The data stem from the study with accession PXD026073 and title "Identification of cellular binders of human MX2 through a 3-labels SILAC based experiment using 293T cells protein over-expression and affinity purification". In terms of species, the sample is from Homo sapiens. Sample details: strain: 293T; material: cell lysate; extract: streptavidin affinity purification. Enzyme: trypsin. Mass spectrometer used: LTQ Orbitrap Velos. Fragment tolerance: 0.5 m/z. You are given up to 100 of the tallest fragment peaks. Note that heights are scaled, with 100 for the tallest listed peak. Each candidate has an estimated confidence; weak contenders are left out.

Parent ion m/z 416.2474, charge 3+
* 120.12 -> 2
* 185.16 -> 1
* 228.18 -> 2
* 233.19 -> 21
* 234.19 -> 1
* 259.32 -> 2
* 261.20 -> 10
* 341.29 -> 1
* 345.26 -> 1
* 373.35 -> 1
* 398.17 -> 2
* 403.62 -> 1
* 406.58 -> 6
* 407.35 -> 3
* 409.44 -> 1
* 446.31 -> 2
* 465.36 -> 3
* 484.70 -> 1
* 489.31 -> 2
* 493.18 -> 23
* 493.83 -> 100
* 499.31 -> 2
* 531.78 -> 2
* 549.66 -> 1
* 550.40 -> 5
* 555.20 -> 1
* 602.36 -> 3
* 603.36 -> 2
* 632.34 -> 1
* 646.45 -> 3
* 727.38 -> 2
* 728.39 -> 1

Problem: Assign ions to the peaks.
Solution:
465.36  y8^2
493.83  y9^2
550.40  y10^2
261.20  b2
233.19  a2

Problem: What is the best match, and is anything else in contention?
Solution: FIGPSPEVVR(+10)K(+8) (high, 99%)

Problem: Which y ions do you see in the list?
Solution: y8, y9 and y10.

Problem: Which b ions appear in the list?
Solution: b2.

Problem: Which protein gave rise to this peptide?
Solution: Pyruvate carboxylase, mitochondrial (PC, P11498), residues 138 to 148.